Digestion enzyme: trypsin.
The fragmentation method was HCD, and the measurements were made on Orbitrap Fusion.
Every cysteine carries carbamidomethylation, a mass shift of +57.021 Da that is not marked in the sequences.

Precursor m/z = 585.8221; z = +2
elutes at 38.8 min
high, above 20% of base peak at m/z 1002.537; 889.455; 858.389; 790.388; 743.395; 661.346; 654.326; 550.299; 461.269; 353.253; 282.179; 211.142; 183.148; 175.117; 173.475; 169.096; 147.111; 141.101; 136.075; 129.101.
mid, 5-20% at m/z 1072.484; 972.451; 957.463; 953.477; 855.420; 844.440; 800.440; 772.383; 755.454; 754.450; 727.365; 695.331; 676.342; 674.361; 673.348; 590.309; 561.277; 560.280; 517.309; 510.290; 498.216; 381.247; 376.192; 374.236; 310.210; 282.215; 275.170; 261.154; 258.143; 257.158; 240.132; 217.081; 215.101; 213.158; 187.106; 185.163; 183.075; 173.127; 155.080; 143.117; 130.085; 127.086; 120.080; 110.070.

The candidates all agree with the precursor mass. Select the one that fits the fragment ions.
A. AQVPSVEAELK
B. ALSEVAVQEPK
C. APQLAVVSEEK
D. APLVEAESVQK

D fits best. Matches among the b and y ions: 2 for A, 2 for B, 4 for C and 14 for D.

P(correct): 99%
Ion assignments: y7+ (790.388); y8+ (889.455); b2+ (169.096); a2+ (141.101); y9+ (1002.537); b3+ (282.179); y10++ (550.299); y1-H2O+ (129.101); y6+ (661.346); int. PL-CO (183.148); int. PL (211.142); y1+ (147.111); y4+ (461.269); a4+ (353.253); int. SV (187.106); y2+ (275.170); b4+ (381.247); int. PLV (310.210); y7-H2O+ (772.383); int. LV-CO (185.163); y2-NH3+ (258.143); y5+ (590.309); y1-NH3+ (130.085); y3+ (374.236); y2-H2O+ (257.158); int. ES (217.081); int. LV (213.158); b5+ (510.290)